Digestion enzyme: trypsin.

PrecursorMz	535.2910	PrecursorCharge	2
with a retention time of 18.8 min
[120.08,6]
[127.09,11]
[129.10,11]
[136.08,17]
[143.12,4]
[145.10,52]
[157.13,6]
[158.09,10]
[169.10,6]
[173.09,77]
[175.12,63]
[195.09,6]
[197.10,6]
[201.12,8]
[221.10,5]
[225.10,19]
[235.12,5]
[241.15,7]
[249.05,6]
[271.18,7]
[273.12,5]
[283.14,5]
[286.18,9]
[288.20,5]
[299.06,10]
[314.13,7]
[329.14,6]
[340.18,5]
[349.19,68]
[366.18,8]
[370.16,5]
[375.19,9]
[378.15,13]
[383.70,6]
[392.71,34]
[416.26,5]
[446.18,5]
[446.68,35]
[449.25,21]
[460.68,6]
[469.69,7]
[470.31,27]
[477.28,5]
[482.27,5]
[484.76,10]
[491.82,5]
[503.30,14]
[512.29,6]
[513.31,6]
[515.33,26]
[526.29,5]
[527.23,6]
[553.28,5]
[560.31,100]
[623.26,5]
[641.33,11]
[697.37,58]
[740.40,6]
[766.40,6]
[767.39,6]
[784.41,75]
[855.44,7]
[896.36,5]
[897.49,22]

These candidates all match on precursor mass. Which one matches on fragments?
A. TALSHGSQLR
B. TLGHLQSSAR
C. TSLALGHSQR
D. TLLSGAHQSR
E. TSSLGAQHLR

It's A: TALSHGSQLR. b and y ions matched: 14 for A, 3 for B, 4 for C, 3 for D and 3 for E.

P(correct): 99%
Assigned peaks: a2 (145.10) | y1-NH3 (158.09) | b2 (173.09) | y1 (175.12) | internal-HG (195.09) | internal-SH-CO (197.10) | internal-LS (201.12) | internal-SH (225.10) | y2-NH3 (271.18) | internal-GSQ (273.12) | b3 (286.18) | y2 (288.20) | y6-H2O^2 (340.18) | y6^2 (349.19) | y7-H2O^2 (383.70) | y7^2 (392.71) | y3 (416.26) | y8^2 (449.25) | y9^2 (484.76) | y4 (503.30) | precursor-H2O^2 (526.29) | y5 (560.31) | y6 (697.37) | y7-H2O (766.40) | y7-NH3 (767.39) | y7 (784.41) | y8 (897.49)